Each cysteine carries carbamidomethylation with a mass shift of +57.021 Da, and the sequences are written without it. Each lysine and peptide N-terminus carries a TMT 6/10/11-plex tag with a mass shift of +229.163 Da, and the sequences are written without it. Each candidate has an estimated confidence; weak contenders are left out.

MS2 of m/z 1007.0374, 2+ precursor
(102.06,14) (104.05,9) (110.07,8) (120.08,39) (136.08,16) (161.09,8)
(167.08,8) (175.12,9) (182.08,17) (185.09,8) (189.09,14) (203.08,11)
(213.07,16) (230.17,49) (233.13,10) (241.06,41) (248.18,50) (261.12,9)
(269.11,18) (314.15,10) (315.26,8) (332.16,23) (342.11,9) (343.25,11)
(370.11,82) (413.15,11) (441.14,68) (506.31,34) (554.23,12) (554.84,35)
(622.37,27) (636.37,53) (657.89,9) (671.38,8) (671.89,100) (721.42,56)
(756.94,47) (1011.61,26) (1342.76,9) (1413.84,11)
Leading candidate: RLPSLTNPYAVAMTSY (99%)
PTMs: only the fixed ones | Chemical formula: C88[13C]4H146N21[15N]O26S | Monoisotopic mass: 2012.0604 Da | Precursor error: -0.1 ppm | Explained intensity: 47% | Bond coverage: 8 of 15 | Measured neutral mass: 2012.060 Da | Specificity: one end was not made by the enzyme | Residues whose order the peaks leave open: R1-N7, M13-T14
Peak assignments: {"imm M": 104.05, "imm Y": 136.08, "y1+": 182.08, "tag ion": 230.17, "y2+": 269.11, "internal PYA": 332.16, "y5-H2O+": 554.23, "b8++": 554.84, "b9++": 636.37, "b10++": 671.89, "b11++": 721.42, "b12++": 756.94, "b7+": 1011.61, "b10+": 1342.76}

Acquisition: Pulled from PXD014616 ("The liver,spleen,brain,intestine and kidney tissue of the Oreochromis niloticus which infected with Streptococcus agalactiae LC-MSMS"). The origin of the sample is Oreochromis niloticus niloticus. Experimental condition: fraction: 10. Enzyme: trypsin. The peptide ions were fragmented by HCD; the mass spectrometer was Q Exactive.